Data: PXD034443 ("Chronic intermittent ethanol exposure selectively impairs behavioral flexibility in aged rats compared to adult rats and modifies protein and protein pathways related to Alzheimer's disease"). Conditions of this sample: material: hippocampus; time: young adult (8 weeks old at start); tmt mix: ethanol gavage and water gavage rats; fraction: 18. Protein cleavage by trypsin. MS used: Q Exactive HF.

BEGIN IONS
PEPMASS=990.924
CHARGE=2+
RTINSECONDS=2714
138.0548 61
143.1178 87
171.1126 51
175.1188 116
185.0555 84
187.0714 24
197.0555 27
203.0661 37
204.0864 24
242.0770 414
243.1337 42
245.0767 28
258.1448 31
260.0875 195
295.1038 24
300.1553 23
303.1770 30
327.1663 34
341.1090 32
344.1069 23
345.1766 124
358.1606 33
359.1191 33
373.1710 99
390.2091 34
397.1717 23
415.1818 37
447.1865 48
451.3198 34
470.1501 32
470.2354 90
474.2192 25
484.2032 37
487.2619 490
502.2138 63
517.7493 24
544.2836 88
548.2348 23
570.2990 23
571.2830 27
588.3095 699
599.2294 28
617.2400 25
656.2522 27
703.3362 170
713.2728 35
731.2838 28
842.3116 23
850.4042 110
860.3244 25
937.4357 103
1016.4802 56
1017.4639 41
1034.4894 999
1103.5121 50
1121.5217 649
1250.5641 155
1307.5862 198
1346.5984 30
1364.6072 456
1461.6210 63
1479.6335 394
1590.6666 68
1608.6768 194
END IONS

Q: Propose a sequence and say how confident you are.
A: DSGLEDGGESPSFDTPSQR
Est. probability: 0.99

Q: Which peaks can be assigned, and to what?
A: 175.12 = y1+, 303.18 = y2+, 390.21 = y3+, 487.26 = y4+, 588.31 = y5+, 703.34 = y6+, 850.40 = y7+, 937.44 = y8+, 1034.49 = y9+, 517.75 = y9++, 1121.52 = y10+, 1250.56 = y11+, 1307.59 = y12+, 1364.61 = y13+, 1479.63 = y14+, 1608.68 = y15+, 203.07 = b2+, 260.09 = b3+, 373.17 = b4+, 502.21 = b5+, 617.24 = b6+, 731.28 = b8+, 860.32 = b9+, 470.24 = y4-NH3+, 570.30 = y5-H2O+, 571.28 = y5-NH3+, 1016.48 = y9-H2O+, 1017.46 = y9-NH3+, 1103.51 = y10-H2O+, 1346.60 = y13-H2O+, 1461.62 = y14-H2O+, 1590.67 = y15-H2O+, 185.06 = b2-H2O+, 242.08 = b3-H2O+, 484.20 = b5-H2O+, 599.23 = b6-H2O+, 656.25 = b7-H2O+, 713.27 = b8-H2O+, 842.31 = b9-H2O+, 345.18 = a4+, 474.22 = a5+, 143.12 = int(GL-CO), 171.11 = int(GL), 187.07 = int(GE), 243.13 = int(LE), 245.08 = int(ED), 258.14 = int(SGL), 300.16 = int(GLE), 358.16 = int(LED), 359.12 = int(EDGG), 415.18 = int(GLED), 447.19 = int(PSFD), 548.23 = int(PSFDT)

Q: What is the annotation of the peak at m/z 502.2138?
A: Assignment for m/z 502.2138: b5+, i.e. the first 5 residues (DSGLE), charge 1+.